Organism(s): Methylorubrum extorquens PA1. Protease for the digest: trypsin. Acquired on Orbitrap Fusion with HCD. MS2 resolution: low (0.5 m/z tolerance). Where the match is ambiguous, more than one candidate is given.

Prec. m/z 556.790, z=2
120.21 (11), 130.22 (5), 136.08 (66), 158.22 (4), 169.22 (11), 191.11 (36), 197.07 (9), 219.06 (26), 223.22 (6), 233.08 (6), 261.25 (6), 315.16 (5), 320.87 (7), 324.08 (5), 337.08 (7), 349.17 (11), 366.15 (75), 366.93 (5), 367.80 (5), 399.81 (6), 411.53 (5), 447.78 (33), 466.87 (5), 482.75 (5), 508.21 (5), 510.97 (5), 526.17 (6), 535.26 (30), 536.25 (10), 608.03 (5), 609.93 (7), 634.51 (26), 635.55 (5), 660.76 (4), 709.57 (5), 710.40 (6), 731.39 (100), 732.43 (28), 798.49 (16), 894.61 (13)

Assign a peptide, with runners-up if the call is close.
AFYPVSVSSR
Confidence: firm

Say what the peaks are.
349.17 y3 | 535.26 y5 | 634.51 y6 | 731.39 y7 | 366.15 y7^2 | 894.61 y8 | 447.78 y8^2 | 219.06 b2 | 191.11 a2 | 120.21 imm F | 136.08 imm Y | 536.25 y5 M+1 | 635.55 y6 M+1 | 732.43 y7 M+1

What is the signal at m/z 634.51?
The ion observed at m/z 634.51 is y6. It represents the last 6 residues (VSVSSR), charge 1+.

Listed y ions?
y3, y5, y6, y7 and y8.